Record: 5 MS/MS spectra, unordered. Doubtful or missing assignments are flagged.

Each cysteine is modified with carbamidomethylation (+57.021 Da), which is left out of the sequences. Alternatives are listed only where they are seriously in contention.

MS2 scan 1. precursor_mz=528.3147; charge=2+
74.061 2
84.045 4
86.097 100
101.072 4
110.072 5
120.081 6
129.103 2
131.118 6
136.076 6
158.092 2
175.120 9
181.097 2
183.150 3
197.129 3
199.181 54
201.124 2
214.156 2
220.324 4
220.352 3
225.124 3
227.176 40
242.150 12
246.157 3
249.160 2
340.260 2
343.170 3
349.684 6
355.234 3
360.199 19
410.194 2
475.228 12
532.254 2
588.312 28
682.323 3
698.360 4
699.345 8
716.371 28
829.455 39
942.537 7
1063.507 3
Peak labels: 175.120 -> y1; 588.312 -> y5; 829.455 -> y7; 942.537 -> y8; 227.176 -> b2; 355.234 -> b3; 158.092 -> y1-NH3; 199.181 -> a2; 214.156 -> internal LQ-CO; 242.150 -> internal LQ; 84.045 -> immonium E-H2O; 86.097 -> immonium L/I; 101.072 -> immonium Q
Peptide matches: {"LLQIGNELR": 0.70}

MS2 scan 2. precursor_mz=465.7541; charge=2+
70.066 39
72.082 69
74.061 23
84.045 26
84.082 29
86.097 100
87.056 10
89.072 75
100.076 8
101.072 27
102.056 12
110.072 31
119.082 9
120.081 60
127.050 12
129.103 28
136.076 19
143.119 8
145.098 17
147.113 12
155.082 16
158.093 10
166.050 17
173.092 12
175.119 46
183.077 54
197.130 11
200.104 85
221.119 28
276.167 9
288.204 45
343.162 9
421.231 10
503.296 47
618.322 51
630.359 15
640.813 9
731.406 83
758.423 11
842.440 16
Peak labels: 175.119 -> y1; 276.167 -> y2; 503.296 -> y4; 618.322 -> y5; 731.406 -> y6; 200.104 -> b2; 158.093 -> y1-NH3; 842.440 -> y7-NH3; 421.231 -> y7-H2O++; 183.077 -> b2-NH3; 343.162 -> internal IDN; 74.061 -> immonium T; 84.045 -> immonium Q-NH3; 86.097 -> immonium L/I; 87.056 -> immonium N; 101.072 -> immonium Q
Peptide matches: {"AQIDNLTR": 0.90}
PTMs: none | Backbone bonds with an ion: 5 of 7 | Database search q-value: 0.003

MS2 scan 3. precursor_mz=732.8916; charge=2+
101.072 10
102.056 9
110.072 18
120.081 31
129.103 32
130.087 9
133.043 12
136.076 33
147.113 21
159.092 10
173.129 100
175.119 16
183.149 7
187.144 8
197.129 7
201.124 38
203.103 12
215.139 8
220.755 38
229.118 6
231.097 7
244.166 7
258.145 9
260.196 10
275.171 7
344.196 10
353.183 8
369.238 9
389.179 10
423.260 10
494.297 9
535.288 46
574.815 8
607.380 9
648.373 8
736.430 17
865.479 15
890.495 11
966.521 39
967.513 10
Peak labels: 147.113 -> y1; 275.171 -> y2; 535.288 -> y4; 648.373 -> y5; 890.495 -> y7; 201.124 -> b2; 129.103 -> y1-H2O; 130.087 -> y1-NH3; 258.145 -> y2-NH3; 173.129 -> a2; 187.144 -> internal TI-CO; 197.129 -> internal TI-H2O; 215.139 -> internal TI; 389.179 -> internal PYQ; 101.072 -> immonium Q; 102.056 -> immonium E; 133.043 -> immonium C(cam); 136.076 -> immonium Y
Peptide matches: {"LSCTILEIPYQK": 0.90}
PTMs: only the fixed ones | Backbone bonds with an ion: 6 of 11 | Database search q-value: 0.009

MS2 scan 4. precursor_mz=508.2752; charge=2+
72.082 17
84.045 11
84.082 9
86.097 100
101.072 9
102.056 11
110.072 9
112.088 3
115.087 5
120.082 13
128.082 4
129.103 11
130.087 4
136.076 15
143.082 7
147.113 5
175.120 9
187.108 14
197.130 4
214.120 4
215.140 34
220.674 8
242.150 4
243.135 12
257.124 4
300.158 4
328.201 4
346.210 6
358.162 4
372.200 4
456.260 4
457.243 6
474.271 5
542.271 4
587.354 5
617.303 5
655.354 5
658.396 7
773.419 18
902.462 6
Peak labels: 147.113 -> y1; 474.271 -> y4; 587.354 -> y5; 773.419 -> y7; 902.462 -> y8; 243.135 -> b2; 129.103 -> y1-H2O; 130.087 -> y1-NH3; 456.260 -> y4-H2O; 457.243 -> y4-NH3; 215.140 -> a2; 214.120 -> internal VN; 300.158 -> internal EGL; 72.082 -> immonium V; 84.045 -> immonium E-H2O; 84.082 -> immonium K-NH3; 86.097 -> immonium L/I; 102.056 -> immonium E
Peptide matches: {"LEEGLVNNK": 0.85}
PTMs: none | Backbone bonds with an ion: 5 of 8 | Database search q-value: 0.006

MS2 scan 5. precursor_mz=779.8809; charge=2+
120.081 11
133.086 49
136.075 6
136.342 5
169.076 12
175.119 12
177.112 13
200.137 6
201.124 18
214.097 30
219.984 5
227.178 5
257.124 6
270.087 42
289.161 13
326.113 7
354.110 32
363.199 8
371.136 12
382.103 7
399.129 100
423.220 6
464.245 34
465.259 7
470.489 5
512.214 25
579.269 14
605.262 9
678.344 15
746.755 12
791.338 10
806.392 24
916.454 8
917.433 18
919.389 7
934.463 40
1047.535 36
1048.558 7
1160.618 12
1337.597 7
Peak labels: 175.119 -> y1; 289.161 -> y2; 806.392 -> y6; 1047.535 -> y8; 512.214 -> b4; 917.433 -> y7-NH3
Peptide matches: {"(ac)-M(ox)PPQLQETRMNR": 0.70}

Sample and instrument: The digestion used trypsin. Which instrument and fragmentation? Q Exactive HF and HCD.